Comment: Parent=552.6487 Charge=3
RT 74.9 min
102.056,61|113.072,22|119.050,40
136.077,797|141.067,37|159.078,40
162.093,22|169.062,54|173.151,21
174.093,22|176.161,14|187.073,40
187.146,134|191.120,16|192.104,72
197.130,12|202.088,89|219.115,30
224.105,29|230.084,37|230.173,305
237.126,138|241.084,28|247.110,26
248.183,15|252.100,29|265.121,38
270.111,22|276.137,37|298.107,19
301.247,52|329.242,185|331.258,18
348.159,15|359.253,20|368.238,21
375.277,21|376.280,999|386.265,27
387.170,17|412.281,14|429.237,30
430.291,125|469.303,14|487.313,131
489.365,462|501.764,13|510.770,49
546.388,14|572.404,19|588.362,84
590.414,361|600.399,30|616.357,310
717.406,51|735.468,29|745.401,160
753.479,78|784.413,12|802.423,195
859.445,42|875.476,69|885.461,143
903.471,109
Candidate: (+229.16)-VTGEEGTYTIK(+229.16) (prob. 0.99)
PTMs: a TMT 6/10/11-plex tag on the N-terminus and a TMT 6/10/11-plex tag on K11
Precursor mass error: +3.6 ppm
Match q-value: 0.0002
Source protein: Urocanate reductase (Dhaf_4309, B8FUP4)
Residues: 211-221
Observed mass: 1654.924 Da
Fragment annotation: 102.06 = imm. E, 136.08 = imm. Y, 141.07 = int. TG-H2O, 159.08 = int. TG, 169.06 = int. GE-H2O, 187.07 = int. GE, 230.17 = cleaved tag, 237.13 = int. TY-CO, 247.11 = int. TY-H2O, 265.12 = int. TY, 301.25 = a1, 329.24 = b1, 359.25 = y1-NH3, 368.24 = y4-H2O^2+, 376.28 = y1, 412.28 = b2-H2O, 430.29 = b2, 469.30 = b3-H2O, 487.31 = b3, 489.37 = y2, 572.40 = y3-H2O, 588.36 = a4, 590.41 = y3, 616.36 = b4, 717.41 = a5, 735.47 = y4-H2O, 745.40 = b5, 753.48 = y4, 784.41 = b6-H2O, 802.42 = b6, 875.48 = a7, 885.46 = b7-H2O, 903.47 = b7

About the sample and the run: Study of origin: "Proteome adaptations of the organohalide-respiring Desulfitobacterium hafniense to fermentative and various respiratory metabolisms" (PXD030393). The sample material stems from Desulfitobacterium hafniense DCB-2. Proteolysis was carried out with trypsin. How were the spectra acquired? On Orbitrap Fusion Lumos, using HCD.